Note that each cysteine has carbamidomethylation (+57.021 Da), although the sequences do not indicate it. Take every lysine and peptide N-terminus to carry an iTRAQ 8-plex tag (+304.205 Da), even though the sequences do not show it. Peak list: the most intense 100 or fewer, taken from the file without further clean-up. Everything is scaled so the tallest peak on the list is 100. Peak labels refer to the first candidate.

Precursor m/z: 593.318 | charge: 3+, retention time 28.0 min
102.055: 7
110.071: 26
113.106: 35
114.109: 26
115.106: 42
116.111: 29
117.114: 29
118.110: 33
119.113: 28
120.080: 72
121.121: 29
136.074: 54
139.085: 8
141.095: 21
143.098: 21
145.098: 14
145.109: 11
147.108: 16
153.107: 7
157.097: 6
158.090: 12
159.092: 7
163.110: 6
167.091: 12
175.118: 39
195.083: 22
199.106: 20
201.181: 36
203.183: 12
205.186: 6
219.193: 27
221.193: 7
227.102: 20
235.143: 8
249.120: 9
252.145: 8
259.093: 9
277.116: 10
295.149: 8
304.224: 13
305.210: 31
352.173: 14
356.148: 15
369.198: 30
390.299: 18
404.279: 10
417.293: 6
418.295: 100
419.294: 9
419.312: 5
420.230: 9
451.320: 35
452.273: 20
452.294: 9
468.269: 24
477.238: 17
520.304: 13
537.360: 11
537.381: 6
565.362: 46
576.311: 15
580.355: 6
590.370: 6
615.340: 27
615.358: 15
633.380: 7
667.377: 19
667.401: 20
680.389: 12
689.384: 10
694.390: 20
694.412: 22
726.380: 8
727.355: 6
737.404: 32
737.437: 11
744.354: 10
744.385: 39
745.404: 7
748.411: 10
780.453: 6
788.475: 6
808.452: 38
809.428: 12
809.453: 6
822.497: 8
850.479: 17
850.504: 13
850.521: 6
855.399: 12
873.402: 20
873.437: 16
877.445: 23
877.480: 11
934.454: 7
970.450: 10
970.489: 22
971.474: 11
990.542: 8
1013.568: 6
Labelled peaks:
m/z 175.118: y1+
m/z 369.198: y3+
m/z 468.269: y4+
m/z 615.340: y5+
m/z 744.385: y6+
m/z 873.437: y7+
m/z 970.489: y8+
m/z 418.295: b1+
m/z 565.362: b2+
m/z 694.412: b3+
m/z 808.452: b4+
m/z 158.090: y1-NH3+
m/z 295.149: y2-NH3+
m/z 352.173: y3-NH3+
m/z 726.380: y6-H2O+
m/z 727.355: y6-NH3+
m/z 855.399: y7-H2O+
m/z 477.238: y8-NH3++
m/z 390.299: a1+
m/z 537.360: a2+
m/z 356.148: int. PEE
m/z 102.055: imm(E)
m/z 110.071: imm(H)
m/z 113.106: tag reporter
m/z 114.109: tag reporter
m/z 115.106: tag reporter
m/z 116.111: tag reporter
m/z 117.114: tag reporter
m/z 118.110: tag reporter
m/z 119.113: tag reporter
m/z 121.121: tag reporter
m/z 809.453: b4+ 13C
Proposed peptide: IFENPEEFVGHR
Estimated probability: 90%
Lower-ranked matches: none
Formula: C74[13C]7H120N21[15N]O23; Calculated monoisotopic mass: 1776.9102 Da; Explained intensity: 45%; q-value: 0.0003; Protein: Allene oxide synthase (Ahy_A03g016596, A0A445E3T0); Protein's organism: Arachis hypogaea; Precursor neutral mass: 1776.932 Da

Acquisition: Species: Arachis hypogaea. Recorded for this sample: run type: fraction series; material: shell; extract: high-pH reversed-phase peptide fraction; itraq channels: mixed treatment conditions. Enzymatic digestion was performed using trypsin. Recorded on TripleTOF 5600.